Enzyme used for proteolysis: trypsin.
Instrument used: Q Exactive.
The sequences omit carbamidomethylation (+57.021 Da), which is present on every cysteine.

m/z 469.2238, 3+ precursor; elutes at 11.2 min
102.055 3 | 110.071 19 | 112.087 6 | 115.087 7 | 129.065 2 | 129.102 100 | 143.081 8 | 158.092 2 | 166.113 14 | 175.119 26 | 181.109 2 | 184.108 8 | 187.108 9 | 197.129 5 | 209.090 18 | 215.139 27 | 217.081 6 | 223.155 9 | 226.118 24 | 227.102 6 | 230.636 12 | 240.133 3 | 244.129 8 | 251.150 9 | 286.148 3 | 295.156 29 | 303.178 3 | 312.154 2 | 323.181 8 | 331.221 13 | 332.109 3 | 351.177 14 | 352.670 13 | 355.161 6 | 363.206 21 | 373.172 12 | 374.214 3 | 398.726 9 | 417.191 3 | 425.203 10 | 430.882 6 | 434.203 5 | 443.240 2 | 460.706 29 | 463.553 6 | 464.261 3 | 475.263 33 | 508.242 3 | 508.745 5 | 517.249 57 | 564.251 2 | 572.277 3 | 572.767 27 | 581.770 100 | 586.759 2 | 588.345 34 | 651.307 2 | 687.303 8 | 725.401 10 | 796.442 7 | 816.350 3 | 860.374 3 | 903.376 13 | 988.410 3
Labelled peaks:
E immonium 102.055
R-NH3 immonium 112.087
y1-NH3+ 158.092
y2++ 166.113
y1+ 175.119
int(SE) 217.081
b2-H2O+ 226.118
b2-NH3+ 227.102
y3++ 230.636
b2+ 244.129
y4-H2O++ 286.148
y4++ 295.156
y2+ 331.221
int(SED) 332.109
y5++ 352.670
b3-H2O+ 355.161
b3+ 373.172
y6++ 417.191
y10+++ 430.882
y3-NH3+ 443.240
y7++ 460.706
y8-H2O++ 508.242
y8++ 517.249
y4-NH3+ 572.277
y9-H2O++ 572.767
y9++ 581.770
y5-NH3+ 687.303
y6-NH3+ 816.350
y7-NH3+ 903.376
Interpretation: DKEISEDEERR (99%)
Chemical formula: C55H92N18O25 | Theoretical neutral mass: 1404.6481 Da | Error: +1.0 ppm | Cleavages seen: 10 of 10 | Measured neutral mass: 1404.650 Da | Order not shown by the fragments: none
Looks chimeric with: AAAHITAGAR [z=2] - b2+ 143.081, y3+ 303.178, b4+ 351.177, y4+ 374.214, b5+ 464.261, y5+ 475.263, y6+ 588.345, y7+ 725.401, y8+ 796.442